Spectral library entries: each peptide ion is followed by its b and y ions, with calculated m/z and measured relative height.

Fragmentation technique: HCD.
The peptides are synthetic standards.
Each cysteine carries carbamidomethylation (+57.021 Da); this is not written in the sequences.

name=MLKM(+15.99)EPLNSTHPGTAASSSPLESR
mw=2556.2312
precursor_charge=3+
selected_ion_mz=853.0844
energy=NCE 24
m/z (Th)	rel_int	Ion
245.132	8	b2
262.151	16	y2
373.227	14	b3
520.262	14	b4
601.330	10	y5
630.315	66	y13(2+)
649.305	23	b5
649.815	39	b11(2+)
726.852	8	b13(2+)
775.394	13	y7
848.413	29	b16(2+)
849.906	15	y17(2+)
933.464	13	y9
954.974	100	y19(2+)
978.961	9	b19(2+)
1004.501	13	y10
1019.495	33	y20(2+)
1093.013	63	y21(2+)
1148.551	13	b22(2+)
1157.061	21	y22(2+)
1162.570	17	y12
1259.623	65	y13
1298.623	20	b11

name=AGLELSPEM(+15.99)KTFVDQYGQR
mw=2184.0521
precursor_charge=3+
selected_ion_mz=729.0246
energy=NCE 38
m/z (Th)	rel_int	Ion
129.066	10	b2
175.119	40	y1
242.150	47	b3
303.178	3	y2
360.199	26	y3
371.193	24	b4
523.262	29	y4
621.317	13	y10(2+)
651.321	88	y5
694.835	13	y11(2+)
766.348	72	y6
807.883	17	y13(2+)
851.399	4	y14(2+)
865.416	54	y7
1012.485	71	y8
1113.532	100	y9
1241.627	25	y10

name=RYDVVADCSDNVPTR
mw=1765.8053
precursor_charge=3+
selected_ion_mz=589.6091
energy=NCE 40
m/z (Th)	rel_int	Ion
175.119	35	y1
187.113	4	y3(2+)
276.167	9	y2
373.219	96	y3
435.199	100	b3
472.288	26	y4
534.267	89	b4
586.331	46	y5
633.336	73	b5
701.358	25	y6
704.373	28	b6
788.390	34	y7
819.400	48	b7
948.420	15	y8
979.430	3	b8
1063.447	3	y9
1134.484	9	y10
1181.489	12	b10

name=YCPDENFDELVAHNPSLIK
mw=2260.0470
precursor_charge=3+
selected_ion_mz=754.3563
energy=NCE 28
m/z (Th)	rel_int	Ion
147.113	4	y1
260.197	3	y2
324.101	34	b2
373.281	1	y3
404.737	1	y7(2+)
440.256	1	y8(2+)
460.313	1	y4
489.790	1	y9(2+)
546.332	1	y10(2+)
557.366	9	y5
610.854	1	y11(2+)
668.367	1	y12(2+)
671.409	7	y6
741.901	1	y13(2+)
798.923	4	y14(2+)
808.468	7	y7
863.444	6	y15(2+)
879.505	12	y8
920.957	6	y16(2+)
969.484	100	y17(2+)
978.573	6	y9
1049.499	1	y18(2+)
1091.657	3	y10
1220.700	3	y11
1335.727	3	y12
1482.795	1	y13

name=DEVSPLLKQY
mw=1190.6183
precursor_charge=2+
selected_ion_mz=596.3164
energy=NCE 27
m/z (Th)	rel_int	Ion
182.081	83	y1
245.077	100	b2
310.140	9	y2
344.145	35	b3
381.231	26	y6(2+)
431.177	24	b4
438.235	28	y3
474.282	11	y8(2+)
505.779	10	b9(2+)
551.319	14	y4
641.314	8	b6
754.398	10	b7
761.456	79	y6
848.488	60	y7
947.556	20	y8

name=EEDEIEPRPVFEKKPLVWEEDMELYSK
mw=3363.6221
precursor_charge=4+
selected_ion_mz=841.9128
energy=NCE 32
m/z (Th)	rel_int	Ion
147.113	53	y1
199.108	7	y3(2+)
234.145	100	y2
259.092	54	b2
374.119	25	b3
397.208	86	y3
503.162	26	b4
510.292	71	y4
616.246	8	b5
639.335	42	y5
770.375	54	y6
771.363	18	y12(2+)
799.888	10	b13(2+)
819.890	44	y13(2+)
827.416	8	b20(3+)
874.121	96	y21(3+)
883.937	16	y14(2+)
885.402	56	y7
917.135	44	y22(3+)
947.985	9	y15(2+)
954.830	41	y23(3+)
997.844	11	y24(3+)
1014.445	70	y8
1018.539	10	b17(2+)
1036.186	21	y25(3+)
1143.487	59	y9
1329.567	86	y10
1428.635	33	y11
1638.772	40	y13

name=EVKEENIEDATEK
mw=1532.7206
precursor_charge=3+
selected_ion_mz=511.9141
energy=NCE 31
m/z (Th)	rel_int	Ion
147.113	19	y1
229.118	3	b2
276.155	12	y2
377.203	18	y3
403.201	4	y7(2+)
448.240	26	y4
563.267	84	y5
615.298	7	b5
653.312	11	y11(2+)
692.310	100	y6
694.315	33	b12(2+)
729.341	26	b6
805.394	14	y7
842.425	3	b7

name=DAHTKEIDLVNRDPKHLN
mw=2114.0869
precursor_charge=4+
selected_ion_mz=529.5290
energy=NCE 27
m/z (Th)	rel_int	Ion
133.061	27	y1
187.071	5	b2
246.145	13	y2
304.679	100	y5(2+)
324.130	13	b3
341.661	10	b6(2+)
383.204	10	y3
398.203	21	b7(2+)
402.563	4	y10(3+)
425.178	4	b4
440.905	4	y11(3+)
455.717	21	b8(2+)
464.913	4	b12(3+)
478.600	9	y12(3+)
497.265	16	y8(2+)
503.255	36	b13(3+)
512.259	8	b9(2+)
546.799	21	y9(2+)
553.273	6	b5
564.313	3	y14(3+)
578.304	6	b15(3+)
597.995	23	y15(3+)
603.341	29	y10(2+)
608.352	19	y5
623.990	11	b16(3+)
643.682	23	y16(3+)
660.855	49	y11(2+)
661.685	17	b17(3+)
682.315	8	b6
696.865	3	b12(2+)
717.397	9	y12(2+)
754.379	64	b13(2+)
781.918	6	y13(2+)
866.952	3	b15(2+)
910.427	5	b8

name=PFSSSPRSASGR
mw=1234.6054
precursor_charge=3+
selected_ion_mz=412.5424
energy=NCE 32
m/z (Th)	rel_int	Ion
175.119	4	y1
232.140	1	y2
245.128	3	b2
319.172	1	y3
332.160	1	b3
365.701	4	y7(2+)
390.210	1	y4
409.217	2	y8(2+)
452.733	8	y9(2+)
459.227	1	b9(2+)
477.242	4	y5
496.249	77	y10(2+)
569.784	100	y11(2+)
904.460	1	y9

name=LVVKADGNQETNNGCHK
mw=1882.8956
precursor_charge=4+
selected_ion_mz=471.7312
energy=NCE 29
m/z (Th)	rel_int	Ion
147.113	15	y1
213.160	60	b2
251.116	3	y4(2+)
284.172	15	y2
308.137	10	y5(2+)
312.228	4	b3
363.158	3	y9(3+)
365.158	11	y6(2+)
415.682	41	y7(2+)
444.202	8	y3
480.204	19	y8(2+)
501.224	37	y4
511.360	3	b5
524.899	53	y14(3+)
544.233	12	y9(2+)
557.922	84	y15(3+)
579.937	6	b16(3+)
590.944	37	y16(3+)
601.254	3	y10(2+)
615.267	41	y5
629.765	21	y11(2+)
683.409	10	b7
687.279	20	y12(2+)
722.797	100	y13(2+)
729.310	44	y6
786.845	35	y14(2+)
797.452	7	b8
830.357	55	y7
836.379	5	y15(2+)
959.400	16	y8